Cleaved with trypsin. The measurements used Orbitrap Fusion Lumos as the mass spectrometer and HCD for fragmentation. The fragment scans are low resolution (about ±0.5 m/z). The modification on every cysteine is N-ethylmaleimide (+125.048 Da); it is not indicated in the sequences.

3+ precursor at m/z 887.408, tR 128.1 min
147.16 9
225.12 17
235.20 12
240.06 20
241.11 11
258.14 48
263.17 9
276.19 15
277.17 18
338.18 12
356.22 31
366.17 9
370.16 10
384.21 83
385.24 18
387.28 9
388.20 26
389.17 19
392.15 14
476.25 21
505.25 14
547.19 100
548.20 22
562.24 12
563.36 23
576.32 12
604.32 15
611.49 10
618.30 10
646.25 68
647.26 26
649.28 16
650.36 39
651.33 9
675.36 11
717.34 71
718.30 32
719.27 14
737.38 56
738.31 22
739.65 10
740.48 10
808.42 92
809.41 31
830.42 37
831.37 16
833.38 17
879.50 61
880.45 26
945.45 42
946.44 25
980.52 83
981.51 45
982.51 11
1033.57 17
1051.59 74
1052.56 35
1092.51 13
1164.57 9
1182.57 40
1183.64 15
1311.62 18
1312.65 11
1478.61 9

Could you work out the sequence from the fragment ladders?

The precursor has m/z 887.408 and charge 3+, which gives a neutral mass of 2659.202 Da.

y series, C-terminal end first, starting from the mass of water plus a proton (19.018):
y1 147.16: +128.14 = K/Q
y2 276.19: +129.03 = E
y4 476.25: +200.06 = a mass that would fit A + E, or L/I + S, or T + V
y5 563.36: +87.11 = S
y6 650.36: +87.00 = S
y7 737.38: +87.02 = S
y8 808.42: +71.04 = A
y9 879.50: +71.08 = A
y10 980.52: +101.02 = T
y11 1051.59: +71.07 = A
y12 1182.57: +130.98 = M
y13 1311.62: +129.05 = E
Intact peptide (MH+) less the final y ion: 1348.59 = unidentified residues

Starting from a proton (1.007), the b series reads from the N-terminus:
b? 384.21: +383.20 = unidentified residues
b? 547.19: +162.98 = Y
b? 646.25: +99.06 = V
b? 717.34: +71.09 = A
b? 830.42: +113.08 = L/I
b? 945.45: +115.03 = D
b? 1092.51: +147.06 = F
b? 1478.61: +386.10 = unidentified residues

b 1092.51 plus y 1311.62 differs from the neutral mass plus two protons by 257.09 = a mass that would fit A + W, or E + K/Q, or R + T

Partial sequence: <gap 383.20>YVALDF<gap 257.09>EMATAASSS<gap 200.06>E(K/Q). Mass does not tell L from I, so L stands for either.

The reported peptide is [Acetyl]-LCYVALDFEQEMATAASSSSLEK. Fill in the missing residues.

[Acetyl]-LC[Nethylmaleimide] weighs 383.151, for the gap of 383.20.
EQ weighs 257.101, for the gap of 257.09.
SL weighs 200.116, for the gap of 200.06.
The peptide's calculated mass is 2659.203 Da.

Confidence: probable
Fragment annotation: 147.16 y1, 258.14 y2-H2O, 276.19 y2, 356.22 a2, 366.17 b2-H2O, 384.21 b2, 385.24 b2 M+1, 476.25 y4, 547.19 b3, 548.20 b3 M+1, 563.36 y5, 611.49 b9++, 618.30 a4, 646.25 b4, 647.26 b4 M+1, 650.36 y6, 651.33 y6 M+1, 675.36 b10++, 717.34 b5, 718.30 b5 M+1, 737.38 y7, 738.31 y7 M+1, 808.42 y8, 809.41 y8 M+1, 830.42 b6, 831.37 b6 M+1, 879.50 y9, 880.45 y9 M+1, 945.45 b7, 946.44 b7 M+1, 980.52 y10, 981.51 y10 M+1, 1033.57 y11-H2O, 1051.59 y11, 1052.56 y11 M+1, 1092.51 b8, 1164.57 y12-H2O, 1182.57 y12, 1183.64 y12 M+1, 1311.62 y13, 1312.65 y13 M+1, 1478.61 b11